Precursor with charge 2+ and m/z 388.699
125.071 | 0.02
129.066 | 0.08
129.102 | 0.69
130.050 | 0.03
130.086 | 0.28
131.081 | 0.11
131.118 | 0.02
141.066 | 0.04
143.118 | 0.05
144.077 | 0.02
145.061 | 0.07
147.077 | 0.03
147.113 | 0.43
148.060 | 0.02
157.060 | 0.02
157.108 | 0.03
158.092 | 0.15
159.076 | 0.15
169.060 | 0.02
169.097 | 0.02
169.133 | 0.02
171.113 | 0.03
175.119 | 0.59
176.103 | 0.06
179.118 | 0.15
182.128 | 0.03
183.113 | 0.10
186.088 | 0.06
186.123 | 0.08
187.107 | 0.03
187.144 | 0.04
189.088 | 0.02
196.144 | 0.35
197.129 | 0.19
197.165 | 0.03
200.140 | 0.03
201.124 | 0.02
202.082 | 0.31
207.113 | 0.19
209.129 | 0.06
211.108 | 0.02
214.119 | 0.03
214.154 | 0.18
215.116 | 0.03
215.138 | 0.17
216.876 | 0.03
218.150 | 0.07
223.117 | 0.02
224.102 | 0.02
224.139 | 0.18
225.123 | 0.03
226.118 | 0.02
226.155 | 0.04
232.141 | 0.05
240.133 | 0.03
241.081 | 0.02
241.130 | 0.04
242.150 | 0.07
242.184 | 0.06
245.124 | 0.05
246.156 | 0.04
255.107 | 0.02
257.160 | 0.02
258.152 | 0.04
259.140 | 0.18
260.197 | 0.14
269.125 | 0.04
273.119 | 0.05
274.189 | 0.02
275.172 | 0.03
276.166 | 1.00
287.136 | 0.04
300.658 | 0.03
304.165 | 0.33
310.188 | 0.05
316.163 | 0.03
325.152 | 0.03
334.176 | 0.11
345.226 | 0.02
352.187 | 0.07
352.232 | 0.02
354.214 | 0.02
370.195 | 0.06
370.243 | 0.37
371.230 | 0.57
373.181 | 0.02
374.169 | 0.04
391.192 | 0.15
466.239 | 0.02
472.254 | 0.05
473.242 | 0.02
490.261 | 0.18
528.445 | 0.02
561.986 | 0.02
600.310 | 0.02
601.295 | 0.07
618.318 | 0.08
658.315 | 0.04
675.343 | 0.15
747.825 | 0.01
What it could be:
1. TGQVDTR, probability 99%
PTMs: none | Calculated monoisotopic mass: 775.3824 Da | Bond coverage: 6 of 6 | Residues whose order the peaks leave open: none
Identified fragments: a2+ at 131.08; b2-H2O+ at 141.07; y1-H2O+ at 157.11; y1-NH3+ at 158.09; b2+ at 159.08; y1+ at 175.12; y2-H2O+ at 258.15; a3+ at 259.14; b3-H2O+ at 269.13; y2+ at 276.17; b3+ at 287.14; y5-H2O++ at 300.66; y3-H2O+ at 373.18; y3-NH3+ at 374.17; y3+ at 391.19; y4-H2O+ at 472.25; y4+ at 490.26; y5-H2O+ at 600.31; y5-NH3+ at 601.30; y5+ at 618.32; y6-NH3+ at 658.32; y6+ at 675.34

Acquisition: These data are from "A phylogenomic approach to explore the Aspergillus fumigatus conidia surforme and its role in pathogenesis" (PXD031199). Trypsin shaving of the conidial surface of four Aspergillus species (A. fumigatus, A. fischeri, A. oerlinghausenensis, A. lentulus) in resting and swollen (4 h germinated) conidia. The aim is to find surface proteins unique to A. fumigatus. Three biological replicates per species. Experimental condition: material: conidial surface peptides (trypsin shaving); medium: potato dextrose agar. Proteins were subjected to digestion with trypsin. Spectrometer: Q Exactive HF.